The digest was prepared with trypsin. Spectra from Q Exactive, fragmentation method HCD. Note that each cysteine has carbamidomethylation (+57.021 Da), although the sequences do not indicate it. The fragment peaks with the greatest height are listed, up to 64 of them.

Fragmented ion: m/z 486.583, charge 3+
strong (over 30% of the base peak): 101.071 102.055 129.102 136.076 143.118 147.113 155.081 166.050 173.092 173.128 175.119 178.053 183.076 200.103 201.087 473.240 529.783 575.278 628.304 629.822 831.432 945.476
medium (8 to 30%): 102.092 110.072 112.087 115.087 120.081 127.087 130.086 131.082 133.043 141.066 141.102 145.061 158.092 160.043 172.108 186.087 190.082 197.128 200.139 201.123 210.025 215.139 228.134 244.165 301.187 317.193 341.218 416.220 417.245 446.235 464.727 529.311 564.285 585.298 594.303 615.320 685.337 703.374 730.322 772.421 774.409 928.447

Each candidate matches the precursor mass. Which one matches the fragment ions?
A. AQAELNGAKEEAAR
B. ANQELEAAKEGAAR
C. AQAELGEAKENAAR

A
Matches (b and y ions) = 14 for A, 3 for B and 8 for C.

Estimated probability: 99%
Peak assignments:
- imm Q, 101.071
- imm E, 102.055
- imm R-NH3, 112.087
- y1-NH3, 158.092
- a2, 172.108
- y1, 175.119
- b2-NH3, 183.076
- b2, 200.103
- y3, 317.193
- y8 2+, 416.220
- y4, 446.235
- y9-NH3 2+, 464.727
- y9 2+, 473.240
- y10 2+, 529.783
- y5, 575.278
- y11-H2O 2+, 585.298
- y11 2+, 594.303
- y12 2+, 629.822
- y13-NH3 2+, 685.337
- y6, 703.374
- y7, 774.409
- y8, 831.432
- y9-NH3, 928.447
- y9, 945.476